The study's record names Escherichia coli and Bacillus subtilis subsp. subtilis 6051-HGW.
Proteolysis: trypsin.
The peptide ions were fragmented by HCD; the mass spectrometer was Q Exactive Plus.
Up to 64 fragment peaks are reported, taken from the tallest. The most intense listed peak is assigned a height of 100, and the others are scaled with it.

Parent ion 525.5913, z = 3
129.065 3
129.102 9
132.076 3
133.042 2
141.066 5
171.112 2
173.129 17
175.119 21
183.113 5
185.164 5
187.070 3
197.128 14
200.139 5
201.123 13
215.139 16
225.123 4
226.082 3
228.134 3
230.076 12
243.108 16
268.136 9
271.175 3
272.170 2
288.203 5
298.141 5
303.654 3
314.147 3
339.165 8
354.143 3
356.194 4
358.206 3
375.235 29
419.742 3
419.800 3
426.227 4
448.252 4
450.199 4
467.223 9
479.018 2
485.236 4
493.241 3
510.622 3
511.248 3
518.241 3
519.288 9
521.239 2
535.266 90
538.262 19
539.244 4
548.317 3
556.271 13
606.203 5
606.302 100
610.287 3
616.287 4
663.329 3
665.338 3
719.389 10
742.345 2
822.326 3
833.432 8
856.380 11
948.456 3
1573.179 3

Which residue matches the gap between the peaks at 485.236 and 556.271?
Between the peaks lies a gap of 71.035, matching alanine (A), for which the residue mass is 71.037.

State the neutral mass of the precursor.
From (m/z − 1.00728) × 3 we get 1573.752 Da.

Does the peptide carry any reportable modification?
Yes, this peptide has carbamidomethylation on C11.

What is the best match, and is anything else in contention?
{"ELNQAADNLAC[Carbamidomethyl]SLR": 0.99}

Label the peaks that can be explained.
606.30 (y5), 535.27 (y4), 375.24 (y3), 175.12 (y1), 538.26 (b5-H2O), 173.13 (int. SL-CO), 215.14 (a2), 243.11 (int. NQ), 556.27 (b5), 201.12 (int. SL), 230.08 (int. DN), 856.38 (b8), 719.39 (y6), 268.14 (y4^2), 467.22 (b4-H2O), 833.43 (y7), 339.17 (b3-H2O), 288.20 (y2), 200.14 (int. LN-CO), 183.11 (int. SL-H2O), 225.12 (b2-H2O), 539.24 (b5-NH3), 356.19 (int. LNQ), 485.24 (b4), 518.24 (y4-NH3), 314.15 (int. NQA), 948.46 (y8), 610.29 (b6-NH3), 303.65 (y5^2), 187.07 (int. AD), 228.13 (int. LN), 271.18 (y2-NH3), 358.21 (y3-NH3), 133.04 (C(cam) immonium)

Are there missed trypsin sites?
None.

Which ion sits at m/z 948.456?
The peak at m/z 948.456 is the ion y8, which here means the last 8 residues (DNLACSLR), charge 1+.

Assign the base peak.
m/z 606.302 is assigned as y5, that is, the last 5 residues (ACSLR), charge 1+.